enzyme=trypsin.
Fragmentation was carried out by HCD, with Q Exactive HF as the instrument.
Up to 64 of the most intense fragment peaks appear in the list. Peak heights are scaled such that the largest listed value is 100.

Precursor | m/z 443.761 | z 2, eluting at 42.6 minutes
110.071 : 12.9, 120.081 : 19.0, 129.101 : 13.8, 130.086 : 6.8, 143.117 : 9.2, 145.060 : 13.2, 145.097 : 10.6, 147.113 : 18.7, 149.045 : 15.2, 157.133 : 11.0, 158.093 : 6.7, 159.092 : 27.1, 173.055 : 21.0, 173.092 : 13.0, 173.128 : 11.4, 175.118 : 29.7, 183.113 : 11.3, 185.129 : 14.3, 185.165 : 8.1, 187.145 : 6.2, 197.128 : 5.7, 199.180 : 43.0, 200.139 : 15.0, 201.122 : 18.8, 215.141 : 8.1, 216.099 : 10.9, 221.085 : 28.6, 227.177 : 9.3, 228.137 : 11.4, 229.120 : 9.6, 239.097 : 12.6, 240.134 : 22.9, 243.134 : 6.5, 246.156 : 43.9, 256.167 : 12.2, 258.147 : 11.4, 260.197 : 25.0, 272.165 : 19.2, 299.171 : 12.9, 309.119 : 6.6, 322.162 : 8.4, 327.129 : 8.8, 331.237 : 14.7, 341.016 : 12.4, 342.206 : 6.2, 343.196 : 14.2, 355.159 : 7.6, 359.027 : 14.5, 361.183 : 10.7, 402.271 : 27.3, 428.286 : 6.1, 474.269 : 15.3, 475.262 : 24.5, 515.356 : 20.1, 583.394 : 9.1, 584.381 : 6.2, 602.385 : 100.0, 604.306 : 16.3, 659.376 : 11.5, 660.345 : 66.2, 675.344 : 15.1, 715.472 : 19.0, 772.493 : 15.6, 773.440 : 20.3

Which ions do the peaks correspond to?
175.118  y1
246.156  y2
361.183  y3
474.269  y4
660.345  y5
773.440  y6
227.177  b2
158.093  y1-NH3
229.120  y4-NH3++
322.162  y5-NH3++
199.180  a2
159.092  Imm-W

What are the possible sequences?
- ILWIDAR - confident

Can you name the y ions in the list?
y1, y2, y3, y4, y5 and y6.

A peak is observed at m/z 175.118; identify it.
m/z 175.118 corresponds to y1, i.e. the last residue (R), charge 1+.